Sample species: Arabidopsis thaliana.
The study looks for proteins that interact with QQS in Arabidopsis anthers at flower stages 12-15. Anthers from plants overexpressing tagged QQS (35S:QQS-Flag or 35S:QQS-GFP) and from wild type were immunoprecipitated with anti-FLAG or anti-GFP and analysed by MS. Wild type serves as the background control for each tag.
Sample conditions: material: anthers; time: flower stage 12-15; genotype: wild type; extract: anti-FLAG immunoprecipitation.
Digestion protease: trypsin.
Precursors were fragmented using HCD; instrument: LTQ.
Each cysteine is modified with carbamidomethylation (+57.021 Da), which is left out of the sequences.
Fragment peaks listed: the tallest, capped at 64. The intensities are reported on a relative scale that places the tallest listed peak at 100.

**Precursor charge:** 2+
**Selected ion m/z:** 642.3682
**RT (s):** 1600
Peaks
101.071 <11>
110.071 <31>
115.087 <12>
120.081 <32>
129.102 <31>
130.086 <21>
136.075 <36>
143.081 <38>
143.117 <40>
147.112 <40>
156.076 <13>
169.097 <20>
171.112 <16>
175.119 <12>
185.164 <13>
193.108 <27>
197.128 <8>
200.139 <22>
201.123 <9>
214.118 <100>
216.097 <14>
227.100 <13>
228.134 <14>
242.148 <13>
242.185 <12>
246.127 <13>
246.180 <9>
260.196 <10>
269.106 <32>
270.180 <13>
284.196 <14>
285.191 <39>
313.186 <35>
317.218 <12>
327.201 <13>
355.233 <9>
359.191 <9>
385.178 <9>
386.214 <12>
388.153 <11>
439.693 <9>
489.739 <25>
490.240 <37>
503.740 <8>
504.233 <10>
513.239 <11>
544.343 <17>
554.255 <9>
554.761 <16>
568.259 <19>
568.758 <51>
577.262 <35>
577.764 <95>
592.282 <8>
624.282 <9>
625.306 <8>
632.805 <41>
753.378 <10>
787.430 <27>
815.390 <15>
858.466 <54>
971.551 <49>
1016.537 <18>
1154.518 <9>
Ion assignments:
115.087  a2
129.102  y1-18
130.086  y1-17
143.081  b2
147.112  y1
214.118  b3
228.134  int(GGL)
242.148  int(AAV)
246.180  y2
284.196  int(AVL)
285.191  a4
313.186  b4
317.218  y3
355.233  int(AAVL)
544.343  y6
787.430  y8
858.466  y9
971.551  y10
Top candidate: AAAVLANEGGLAVK
Confidence: 99%
Alternative assignments: none found
PTMs: none | Chemical formula: C56H98N16O18 | Matched intensity: 37% | Backbone bonds with an ion: 9 of 13 | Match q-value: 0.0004 | Protein: La protein 1 (LA1, Q93ZV7) | Position in protein: 356-369 | Taxon: Arabidopsis thaliana | Order taken from the database: N7-E8, G9-L11